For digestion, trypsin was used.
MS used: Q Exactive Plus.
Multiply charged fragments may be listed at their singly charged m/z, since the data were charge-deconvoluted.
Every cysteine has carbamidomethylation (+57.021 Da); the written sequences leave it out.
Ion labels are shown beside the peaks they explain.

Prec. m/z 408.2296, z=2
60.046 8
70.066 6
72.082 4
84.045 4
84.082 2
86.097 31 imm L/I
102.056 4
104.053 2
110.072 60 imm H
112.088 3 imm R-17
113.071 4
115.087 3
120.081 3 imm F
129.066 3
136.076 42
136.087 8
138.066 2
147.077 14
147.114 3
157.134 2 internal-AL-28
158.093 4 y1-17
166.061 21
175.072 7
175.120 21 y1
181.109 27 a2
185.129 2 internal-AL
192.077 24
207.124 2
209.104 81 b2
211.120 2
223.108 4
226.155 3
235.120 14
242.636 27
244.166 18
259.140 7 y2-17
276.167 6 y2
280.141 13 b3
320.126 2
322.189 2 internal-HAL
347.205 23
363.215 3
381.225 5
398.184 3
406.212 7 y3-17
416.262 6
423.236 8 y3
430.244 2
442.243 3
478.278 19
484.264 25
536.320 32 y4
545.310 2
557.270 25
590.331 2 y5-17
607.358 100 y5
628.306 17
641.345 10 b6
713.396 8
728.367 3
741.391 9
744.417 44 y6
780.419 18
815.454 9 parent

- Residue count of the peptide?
  A total of 7 residues.

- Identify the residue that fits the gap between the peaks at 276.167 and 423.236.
  Taking the difference yields 147.069, in agreement with phenylalanine (F), residue mass 147.068.

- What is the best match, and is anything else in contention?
  1) AHALFTR [0.99]

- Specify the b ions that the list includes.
  b2, b3 and b6.

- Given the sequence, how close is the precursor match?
  The calculated value is m/z 408.2298, and the resulting error is -0.4 ppm.